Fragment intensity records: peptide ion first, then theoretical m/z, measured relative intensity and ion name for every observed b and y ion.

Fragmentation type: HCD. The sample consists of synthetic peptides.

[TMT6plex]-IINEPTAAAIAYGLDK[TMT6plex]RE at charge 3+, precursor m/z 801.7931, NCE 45
(148.060,1.0) <y1> / (304.162,7.0) <y2> / (331.213,40.0) <y3²⁺> / (343.254,100.0) <b1> / (388.727,1.0) <y4²⁺> / (456.338,42.0) <b2> / (473.780,2.0) <y6²⁺> / (555.311,2.0) <y7²⁺> / (570.381,48.0) <b3> / (590.830,2.0) <y8²⁺> /
(647.372,1.0) <y9²⁺> / (661.419,44.0) <y3> / (682.890,1.0) <y10²⁺> / (699.424,76.0) <b4> / (776.446,2.0) <y4> / (796.477,2.0) <b5> / (852.978,2.0) <y14²⁺> / (897.524,6.0) <b6> / (946.552,6.0) <y6> / (968.561,6.0) <b7> /
(1039.599,6.0) <b8> / (1109.615,4.0) <y7> / (1110.636,5.0) <b9> / (1180.652,7.0) <y8> / (1293.736,2.0) <y9> / (1364.774,1.0) <y10>

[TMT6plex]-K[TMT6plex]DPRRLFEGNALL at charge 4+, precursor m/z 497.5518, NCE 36
(132.102,15.0) <y1> / (245.186,3.0) <y2> / (294.218,1.0) <b1²⁺> / (351.731,100.0) <b2²⁺> / (500.973,1.0) <b8³⁺> / (557.995,28.0) <b10³⁺> / (581.674,17.0) <b11³⁺> / (587.428,2.0) <b1> / (619.368,3.0) <b12³⁺> / (643.372,29.0) <y11²⁺> /
(702.455,75.0) <b2> / (836.488,4.0) <b10²⁺> / (872.007,2.0) <b11²⁺>

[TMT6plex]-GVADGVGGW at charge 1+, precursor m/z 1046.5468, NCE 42
(205.097,5.0) <y1> / (262.119,3.0) <y2> / (287.192,80.0) <b1> / (319.140,1.0) <y3> / (386.260,53.0) <b2> / (457.297,22.0) <b3> / (572.324,100.0) <b4> / (629.346,45.0) <b5> / (728.414,5.0) <b6> / (785.435,3.0) <b7>

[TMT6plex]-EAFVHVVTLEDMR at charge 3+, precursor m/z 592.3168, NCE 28
(175.119,3.0) <y1> / (306.159,49.0) <y2> / (407.226,100.0) <b5²⁺> / (421.186,2.0) <y3> / (456.761,51.0) <b6²⁺> / (506.295,24.0) <b7²⁺> / (556.819,9.0) <b8²⁺> / (577.318,10.0) <b3> / (613.361,3.0) <b9²⁺> / (663.313,10.0) <y5> /
(676.387,44.0) <b4> / (677.882,4.0) <b10²⁺> / (735.396,37.0) <b11²⁺> / (764.361,32.0) <y6> / (813.446,6.0) <b5> / (863.429,53.0) <y7> / (912.514,2.0) <b6> / (962.498,18.0) <y8>

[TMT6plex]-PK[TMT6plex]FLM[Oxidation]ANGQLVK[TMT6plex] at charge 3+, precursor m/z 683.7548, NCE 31
(342.744,11.0) <b2²⁺> / (376.276,100.0) <y1> / (416.278,19.0) <b3²⁺> / (472.820,53.0) <b4²⁺> / (475.344,81.0) <y2> / (546.338,49.0) <b5²⁺> / (581.857,20.0) <b6²⁺> / (588.428,64.0) <y3> / (638.878,53.0) <b7²⁺> / (667.389,32.0) <b8²⁺> /
(716.487,13.0) <y4> / (731.418,60.0) <b9²⁺> / (773.508,42.0) <y5> / (787.960,37.0) <b10²⁺> / (837.494,20.0) <b11²⁺> / (887.551,16.0) <y6> / (944.633,6.0) <b4> / (958.588,14.0) <y7> / (1105.624,5.0) <y8>

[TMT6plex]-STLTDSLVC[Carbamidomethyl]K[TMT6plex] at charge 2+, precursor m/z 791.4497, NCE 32
(317.202,43.0) <b1> / (376.276,46.0) <y1> / (418.250,43.0) <b2> / (531.334,40.0) <b3> / (536.306,81.0) <y2> / (632.382,22.0) <b4> / (635.375,39.0) <y3> / (747.409,100.0) <b5> / (834.441,26.0) <b6> / (835.491,78.0) <y5> /
(947.525,28.0) <b7> / (950.518,17.0) <y6> / (1046.593,28.0) <b8> / (1051.566,25.0) <y7> / (1164.650,10.0) <y8> / (1206.624,7.0) <b9> / (1265.697,12.0) <y9>

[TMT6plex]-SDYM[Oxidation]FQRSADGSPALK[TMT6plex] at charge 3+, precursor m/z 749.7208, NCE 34
(329.228,18.2) <y4²⁺> / (376.276,45.5) <y1> / (432.229,54.5) <b2> / (489.360,18.2) <y2> / (595.292,9.1) <b3> / (657.450,54.5) <y4> / (723.830,72.7) <b10²⁺> / (742.328,9.1) <b4> / (801.503,100.0) <y6> / (908.467,9.1) <y14²⁺>

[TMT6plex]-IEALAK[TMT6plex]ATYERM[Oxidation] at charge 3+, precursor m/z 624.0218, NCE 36
(166.053,37.5) <y1> / (322.154,25.0) <y2> / (343.254,62.5) <b1> / (472.297,50.0) <b2> / (542.860,87.5) <b6²⁺> / (578.379,62.5) <b7²⁺> / (628.903,87.5) <b8²⁺> / (656.418,25.0) <b4> / (699.884,12.5) <y10²⁺> / (710.434,50.0) <b9²⁺> /
(727.455,12.5) <b5> / (764.406,12.5) <y11²⁺> / (774.956,100.0) <b10²⁺>